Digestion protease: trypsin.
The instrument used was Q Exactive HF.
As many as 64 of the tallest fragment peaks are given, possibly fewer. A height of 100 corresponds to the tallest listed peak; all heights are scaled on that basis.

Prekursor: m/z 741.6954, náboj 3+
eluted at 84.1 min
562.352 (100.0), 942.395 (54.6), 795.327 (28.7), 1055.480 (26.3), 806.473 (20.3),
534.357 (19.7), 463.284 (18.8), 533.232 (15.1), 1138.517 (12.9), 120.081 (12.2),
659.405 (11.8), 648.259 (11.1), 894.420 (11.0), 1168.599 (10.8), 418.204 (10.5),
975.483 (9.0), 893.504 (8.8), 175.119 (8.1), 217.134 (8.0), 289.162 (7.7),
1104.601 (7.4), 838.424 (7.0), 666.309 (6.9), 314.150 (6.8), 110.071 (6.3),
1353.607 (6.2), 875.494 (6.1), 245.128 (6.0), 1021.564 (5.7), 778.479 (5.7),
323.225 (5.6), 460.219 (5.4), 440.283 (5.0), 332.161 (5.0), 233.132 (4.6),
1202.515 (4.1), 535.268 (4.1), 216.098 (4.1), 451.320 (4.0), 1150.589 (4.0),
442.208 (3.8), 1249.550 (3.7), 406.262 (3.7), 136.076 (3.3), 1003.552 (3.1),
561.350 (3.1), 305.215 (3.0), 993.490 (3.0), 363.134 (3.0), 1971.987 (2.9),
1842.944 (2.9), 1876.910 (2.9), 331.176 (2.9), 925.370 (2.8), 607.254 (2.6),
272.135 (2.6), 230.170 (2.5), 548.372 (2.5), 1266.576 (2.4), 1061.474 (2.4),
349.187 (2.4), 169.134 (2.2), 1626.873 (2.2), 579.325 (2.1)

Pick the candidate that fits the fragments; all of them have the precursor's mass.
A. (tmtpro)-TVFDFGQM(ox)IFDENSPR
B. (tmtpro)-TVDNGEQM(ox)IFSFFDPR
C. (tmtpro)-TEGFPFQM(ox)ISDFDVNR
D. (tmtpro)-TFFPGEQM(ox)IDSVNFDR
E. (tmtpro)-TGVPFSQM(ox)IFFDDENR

It's E: (tmtpro)-TGVPFSQM(ox)IFFDDENR.

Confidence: high, 99%
Explained peaks:
562.352,b3
942.395,y7
795.327,y6
1055.480,y8
806.473,b5
534.357,a3
463.284,b2
533.232,y4
1138.517,y9-CH4SO
120.081,immonium F
659.405,b4
648.259,y5
1168.599,b8
418.204,y3
893.504,b6
175.119,y1
217.134,int. PF-CO
289.162,y2
1104.601,b8-CH4SO
314.150,int. PFS-H2O
1353.607,y11-CH4SO
875.494,b6-H2O
245.128,int. PF
1021.564,b7
778.479,a5
460.219,int. PFSQ
332.161,int. PFS
1202.515,y9
216.098,int. SQ
1150.589,b8-H2O
406.262,b1
1003.552,b7-H2O
305.215,whole tag
363.134,int. SQM(ox)
925.370,y7-NH3
607.254,int. PFSQM(ox)
272.135,y2-NH3
1266.576,y10-CH4SO